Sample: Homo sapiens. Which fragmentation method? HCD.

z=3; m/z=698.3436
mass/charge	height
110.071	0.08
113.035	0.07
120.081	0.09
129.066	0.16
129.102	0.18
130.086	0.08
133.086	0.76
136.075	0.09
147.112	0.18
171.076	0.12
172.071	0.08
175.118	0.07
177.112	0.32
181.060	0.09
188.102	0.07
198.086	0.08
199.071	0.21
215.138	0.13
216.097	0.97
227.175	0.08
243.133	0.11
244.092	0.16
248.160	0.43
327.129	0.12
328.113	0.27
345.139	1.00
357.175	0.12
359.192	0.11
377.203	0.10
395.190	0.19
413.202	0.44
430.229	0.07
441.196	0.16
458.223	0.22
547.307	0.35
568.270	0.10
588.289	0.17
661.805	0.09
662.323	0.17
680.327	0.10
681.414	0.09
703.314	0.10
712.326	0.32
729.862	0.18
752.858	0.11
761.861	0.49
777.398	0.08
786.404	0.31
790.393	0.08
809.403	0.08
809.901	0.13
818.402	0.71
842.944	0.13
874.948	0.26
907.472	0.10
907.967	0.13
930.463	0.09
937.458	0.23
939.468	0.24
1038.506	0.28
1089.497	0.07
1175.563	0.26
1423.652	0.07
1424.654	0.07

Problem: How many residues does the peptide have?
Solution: 18 residues in total.

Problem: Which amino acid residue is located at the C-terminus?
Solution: K, that is, lysine.

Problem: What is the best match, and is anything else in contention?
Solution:
1) TNEIIVTM[Oxidation]HTFQDGLETK [99%]

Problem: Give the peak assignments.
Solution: 345.139: b3; 216.097: b2; 818.402: y14²⁺; 761.861: y13²⁺; 248.160: y2; 547.307: y5; 712.326: y12²⁺; 786.404: y14-CH4SO²⁺; 1038.506: y9; 328.113: b3-NH3; 1175.563: y10; 874.948: y15²⁺; 939.468: y16²⁺; 937.458: y8; 458.223: b4; 199.071: b2-NH3; 729.862: y13-CH4SO²⁺; 129.102: y1-H2O; 147.112: y1; 588.289: y10²⁺; 244.092: internal NE; 441.196: b4-NH3; 215.138: internal EI-CO; 907.967: y16-CH4SO²⁺+i; 842.944: y15-CH4SO²⁺; 809.901: y14-H2O²⁺+i; 357.175: internal NEI; 327.129: b3-H2O; 243.133: internal EI; 752.858: y13-H2O²⁺; 359.192: y3-H2O; 907.472: y16-CH4SO²⁺; 377.203: y3; 680.327: y12-CH4SO²⁺; 930.463: y16-H2O²⁺; 661.805: y11²⁺; 120.081: immonium F; 227.175: internal II; 809.403: y14-H2O²⁺; 198.086: b2-H2O; 130.086: y1-NH3; 110.071: immonium H; 790.393: y7; 188.102: a2; 1424.654: y12+i; 1423.652: y12; 430.229: a4

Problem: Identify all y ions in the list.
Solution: y1, y2, y3, y5, y7, y8, y9, y10, y11, y12, y13, y14, y15 and y16.